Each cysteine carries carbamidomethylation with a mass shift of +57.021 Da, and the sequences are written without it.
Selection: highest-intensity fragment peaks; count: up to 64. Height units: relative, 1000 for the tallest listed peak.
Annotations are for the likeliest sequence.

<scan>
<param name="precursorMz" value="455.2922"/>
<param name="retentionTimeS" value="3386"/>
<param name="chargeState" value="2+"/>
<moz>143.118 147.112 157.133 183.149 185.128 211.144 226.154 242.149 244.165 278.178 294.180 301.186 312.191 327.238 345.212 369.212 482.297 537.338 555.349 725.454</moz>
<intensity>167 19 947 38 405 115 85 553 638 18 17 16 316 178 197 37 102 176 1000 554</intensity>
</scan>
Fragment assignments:
mz,ion
147.11,y1
157.13,a2
183.15,int LP-CO
185.13,b2
211.14,int LP
226.15,y2-H2O
242.15,b3
244.17,y2
278.18,y5 2+
294.18,int PLT-H2O
312.19,int PLT
345.21,y3
537.34,y5-H2O
555.35,y5
725.45,y7
Ranked matches:
1) ALGLPLTPK - uncertain, 50%
2) ALGIPLTPK - uncertain, 50%
The I/L forms fit the peaks equally well.

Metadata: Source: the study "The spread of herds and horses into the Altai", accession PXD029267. Experimental condition: organism: Homo sapiens; material: dental calculus (ancient). Cleavage enzyme: trypsin. What were the spectra measured on? Q Exactive HF.